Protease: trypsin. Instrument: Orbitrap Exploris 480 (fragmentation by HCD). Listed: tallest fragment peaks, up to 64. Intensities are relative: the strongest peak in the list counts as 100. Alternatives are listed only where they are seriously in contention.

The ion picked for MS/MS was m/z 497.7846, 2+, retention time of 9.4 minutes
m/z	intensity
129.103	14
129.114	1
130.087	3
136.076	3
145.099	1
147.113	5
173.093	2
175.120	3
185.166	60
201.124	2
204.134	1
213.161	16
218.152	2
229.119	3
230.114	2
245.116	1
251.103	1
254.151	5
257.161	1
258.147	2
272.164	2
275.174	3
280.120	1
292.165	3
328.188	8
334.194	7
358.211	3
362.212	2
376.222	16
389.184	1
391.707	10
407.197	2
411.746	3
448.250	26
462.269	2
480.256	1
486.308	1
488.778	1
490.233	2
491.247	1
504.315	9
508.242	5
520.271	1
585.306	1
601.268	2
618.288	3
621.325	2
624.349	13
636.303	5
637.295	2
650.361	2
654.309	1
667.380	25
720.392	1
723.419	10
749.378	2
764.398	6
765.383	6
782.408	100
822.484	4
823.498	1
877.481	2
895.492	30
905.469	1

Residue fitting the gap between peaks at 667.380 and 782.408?
The peaks are 115.028 apart, matching aspartate (D) with residue mass 115.027.

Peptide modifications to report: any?
No.

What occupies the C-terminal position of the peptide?
Lysine, i.e. K.

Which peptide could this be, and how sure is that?
* VLDYKTQK | 0.99

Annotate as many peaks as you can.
{"782.408": "y6", "185.166": "a2", "895.492": "y7", "448.250": "y7++", "667.380": "y5", "213.161": "b2", "376.222": "y3", "129.103": "y1-H2O", "391.707": "y6++", "504.315": "y4", "328.188": "b3", "334.194": "y5++", "765.383": "y6-NH3", "764.398": "y6-H2O", "147.113": "y1", "508.242": "internal DYKT", "130.087": "y1-NH3", "358.211": "y3-H2O", "229.119": "internal LD", "275.174": "y2", "136.076": "imm. Y", "292.165": "internal YK", "877.481": "y7-H2O", "201.124": "internal LD-CO", "258.147": "y2-NH3", "407.197": "internal DYK", "230.114": "internal TQ", "257.161": "y2-H2O", "488.778": "p-H2O++", "486.308": "y4-H2O", "720.392": "b6"}
Probable co-eluting peptide: ATVVGYTKR (2+), giving b2 173.093, y1 175.120, b3 272.164, y5 624.349, y6 723.419, y7 822.484